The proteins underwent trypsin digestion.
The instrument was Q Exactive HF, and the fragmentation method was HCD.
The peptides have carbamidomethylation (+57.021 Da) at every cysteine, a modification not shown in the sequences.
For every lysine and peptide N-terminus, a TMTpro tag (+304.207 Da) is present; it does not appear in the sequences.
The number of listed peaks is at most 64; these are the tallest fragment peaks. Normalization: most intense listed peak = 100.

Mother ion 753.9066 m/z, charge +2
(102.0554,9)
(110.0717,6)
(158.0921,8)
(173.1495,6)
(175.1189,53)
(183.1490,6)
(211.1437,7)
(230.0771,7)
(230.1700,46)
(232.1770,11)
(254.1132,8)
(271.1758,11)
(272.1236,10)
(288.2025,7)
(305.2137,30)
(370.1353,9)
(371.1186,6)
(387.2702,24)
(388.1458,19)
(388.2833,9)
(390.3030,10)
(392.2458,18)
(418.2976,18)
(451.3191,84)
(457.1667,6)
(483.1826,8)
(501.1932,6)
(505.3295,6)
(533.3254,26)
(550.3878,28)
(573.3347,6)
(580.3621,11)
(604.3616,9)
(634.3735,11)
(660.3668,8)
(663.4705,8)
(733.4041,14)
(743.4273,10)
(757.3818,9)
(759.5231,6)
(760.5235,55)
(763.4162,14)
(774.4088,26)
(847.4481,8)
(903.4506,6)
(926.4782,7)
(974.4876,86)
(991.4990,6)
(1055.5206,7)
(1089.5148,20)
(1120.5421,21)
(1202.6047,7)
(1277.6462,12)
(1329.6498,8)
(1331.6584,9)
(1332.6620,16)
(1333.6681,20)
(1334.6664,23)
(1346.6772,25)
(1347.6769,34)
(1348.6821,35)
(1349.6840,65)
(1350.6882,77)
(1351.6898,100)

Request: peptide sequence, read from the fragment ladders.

The precursor ion at m/z 753.9066 carries charge 2+, so its neutral mass is 1505.799 Da.

The y ions, taken from the C-terminus, build up from water plus a proton (19.018):
y1 175.1189: +156.1011 = R
y2 288.2025: +113.0836 = L/I
y3 387.2702: +99.0677 = V
y? 573.3347: +186.0645 = possibly W, or A + D, or E + G (order not shown)
y? 660.3668: +87.0321 = S
y? 774.4088: +114.0420 = N
y? 903.4506: +129.0418 = E
y? 974.4876: +71.0370 = A
y? 1089.5148: +115.0272 = D
Last y -> MH+ (whole peptide): 417.29 = L/I with the terminal +304.21

b ions: N-terminus first, starting mass one proton (1.007):
b1 418.2976: +417.2903 = L/I with the terminal +304.21
b2 533.3254: +115.0278 = D
b3 604.3616: +71.0362 = A
b4 733.4041: +129.0425 = E
b5 847.4481: +114.0440 = N
b7 991.4990: +144.0509 = possibly G + S (order not shown)
b8 1120.5421: +129.0431 = E
Mass difference, last b ion to MH+ minus H2O: 368.25 = a gap of unknown composition

From b 991.4990, y 573.3347 and the neutral mass: 57.02 = G

The matching peptide is LDAENSGEVLR; 1505.801 Da is its calculated mass. Caveat: nothing in these steps tells L from I.

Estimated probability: 99%
Interpreted peaks:
974.49,y9
175.12,y1
305.21,intact tag
533.33,b2
774.41,y7
387.27,y3
1120.54,b8
1089.51,y10
388.15,ENSG internal
418.30,b1
733.40,b4
271.18,y2-17
390.30,a1
757.38,y7-17
102.06,imm(E)
604.36,b3
660.37,y6
158.09,y1-17
847.45,b5
288.20,y2
573.33,y5
991.50,b7
505.33,a2
903.45,y8
Another precursor seems to contribute: SIEEYEK (2+), giving y1 451.32, y2 580.36, b3 634.37, y3 743.43, b4 763.42, b5 926.48, b6 1055.52